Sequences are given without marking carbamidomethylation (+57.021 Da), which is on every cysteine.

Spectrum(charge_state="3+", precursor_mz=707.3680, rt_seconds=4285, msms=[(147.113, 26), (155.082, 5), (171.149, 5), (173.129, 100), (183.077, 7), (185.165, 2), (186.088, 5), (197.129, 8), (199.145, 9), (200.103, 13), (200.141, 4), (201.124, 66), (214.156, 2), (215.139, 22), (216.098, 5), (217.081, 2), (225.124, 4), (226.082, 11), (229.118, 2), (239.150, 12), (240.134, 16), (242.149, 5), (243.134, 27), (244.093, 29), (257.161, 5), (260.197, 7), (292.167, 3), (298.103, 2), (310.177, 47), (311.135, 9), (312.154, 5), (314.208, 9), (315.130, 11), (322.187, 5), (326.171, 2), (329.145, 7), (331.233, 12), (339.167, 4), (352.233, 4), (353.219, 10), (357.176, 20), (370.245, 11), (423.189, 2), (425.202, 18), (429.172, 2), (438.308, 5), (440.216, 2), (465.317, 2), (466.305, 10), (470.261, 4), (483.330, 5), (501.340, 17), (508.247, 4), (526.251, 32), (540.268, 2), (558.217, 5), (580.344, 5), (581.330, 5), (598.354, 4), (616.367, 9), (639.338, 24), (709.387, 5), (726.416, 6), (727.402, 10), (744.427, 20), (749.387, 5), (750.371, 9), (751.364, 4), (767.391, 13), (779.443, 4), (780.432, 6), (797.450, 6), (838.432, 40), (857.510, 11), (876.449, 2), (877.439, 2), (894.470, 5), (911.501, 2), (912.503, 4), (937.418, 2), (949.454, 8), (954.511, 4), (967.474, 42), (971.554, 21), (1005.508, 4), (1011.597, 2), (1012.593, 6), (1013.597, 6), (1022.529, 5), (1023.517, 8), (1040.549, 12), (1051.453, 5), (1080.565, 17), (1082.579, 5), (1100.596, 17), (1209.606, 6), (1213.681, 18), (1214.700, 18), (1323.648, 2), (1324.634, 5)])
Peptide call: QKIIDQANELEAQITDYK
Estimated confidence: 0.99
PTMs: none | Formula: C92H150N24O33 | Calculated monoisotopic mass: 2119.0797 Da | Backbone bonds with an ion: 16 of 17 | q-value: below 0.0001 | Protein match: DNA gyrase subunit A (gyrA, A0ACD4B600) | Observed mass: 2119.082 Da
Interpreted peaks: 147.113 = y1, 186.088 = internal AN, 197.129 = internal IT-H2O, 200.103 = internal QA, 201.124 = internal ID-CO, 214.156 = internal QI-CO, 215.139 = internal IT, 216.098 = internal DQ-CO, 217.081 = internal TD, 225.124 = internal EL-H2O, 229.118 = internal ID, 239.150 = b2-H2O, 240.134 = b2-NH3, 242.149 = internal QI, 243.134 = internal EL, 244.093 = internal DQ, 257.161 = b2, 292.167 = y2-H2O, 310.177 = y2, 311.135 = internal EAQ-H2O, 315.130 = internal DQA, 329.145 = internal EAQ, 352.233 = b3-H2O, 353.219 = b3-NH3, 357.176 = internal IDQ, 370.245 = b3, 425.202 = y3, 429.172 = internal DQAN, 465.317 = b4-H2O, 466.305 = b4-NH3, 470.261 = internal IIDQ, 483.330 = b4, 508.247 = y4-H2O, 526.251 = y4, 580.344 = b5-H2O, 581.330 = b5-NH3, 598.354 = b5, 639.338 = y5, 709.387 = b6-NH3, 726.416 = b6, 749.387 = y6-H2O, 750.371 = y6-NH3, 767.391 = y6, 779.443 = b7-H2O, 780.432 = b7-NH3, 797.450 = b7, 838.432 = y7, 894.470 = b8-NH3, 911.501 = b8, 949.454 = y8-H2O, 967.474 = y8, 1022.529 = b9-H2O, 1023.517 = b9-NH3, 1040.549 = b9, 1080.565 = y9, 1209.606 = y10, 1323.648 = y11

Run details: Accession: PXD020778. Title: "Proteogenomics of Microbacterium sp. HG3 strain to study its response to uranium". Organism: Microbacterium sp. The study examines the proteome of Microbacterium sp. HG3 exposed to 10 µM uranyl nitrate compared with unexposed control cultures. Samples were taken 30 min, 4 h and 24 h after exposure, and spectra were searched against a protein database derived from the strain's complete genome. The sample: strain: HG3. Enzyme: trypsin. The mass spectrometer used for acquisition was Q Exactive HF.